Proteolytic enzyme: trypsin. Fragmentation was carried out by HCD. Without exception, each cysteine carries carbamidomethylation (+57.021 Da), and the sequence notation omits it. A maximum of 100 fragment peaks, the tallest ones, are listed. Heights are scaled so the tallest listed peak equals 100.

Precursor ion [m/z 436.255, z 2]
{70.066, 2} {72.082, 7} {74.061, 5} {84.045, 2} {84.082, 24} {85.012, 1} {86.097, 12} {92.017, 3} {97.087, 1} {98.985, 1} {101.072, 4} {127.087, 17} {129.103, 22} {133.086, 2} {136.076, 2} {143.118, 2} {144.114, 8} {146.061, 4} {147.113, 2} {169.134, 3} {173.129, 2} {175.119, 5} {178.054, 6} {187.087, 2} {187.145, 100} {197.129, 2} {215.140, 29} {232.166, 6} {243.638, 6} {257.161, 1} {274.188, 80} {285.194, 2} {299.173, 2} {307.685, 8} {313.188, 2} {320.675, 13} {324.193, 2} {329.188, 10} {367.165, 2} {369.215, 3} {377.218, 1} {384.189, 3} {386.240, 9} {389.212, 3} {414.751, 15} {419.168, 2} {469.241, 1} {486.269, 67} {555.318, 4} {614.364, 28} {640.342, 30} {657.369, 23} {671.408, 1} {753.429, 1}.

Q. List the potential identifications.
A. TIK(carb)PDVR (0.90)

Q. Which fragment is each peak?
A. 70.066 is imm. P, 72.082 is imm. V, 74.061 is a1, 86.097 is imm. L/I, 175.119 is y1, 187.145 is a2, 197.129 is b2-H2O, 215.140 is b2, 243.638 is y4 2+, 257.161 is y2-NH3, 274.188 is y2, 285.194 is internal-IK(carb), 320.675 is y5-NH3 2+, 329.188 is y5 2+, 369.215 is b3-NH3, 377.218 is y6-NH3 2+, 384.189 is internal-K(carb)PD, 386.240 is b3, 389.212 is y3, 469.241 is y4-NH3, 486.269 is y4, 640.342 is y5-NH3, 657.369 is y5, 753.429 is y6-NH3

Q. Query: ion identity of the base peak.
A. The peak at m/z 187.145 is assigned to a2, which represents the first 2 residues (TI), charge 1+, minus CO.

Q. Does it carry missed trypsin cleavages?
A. No missed cleavages.

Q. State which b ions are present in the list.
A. b2 and b3.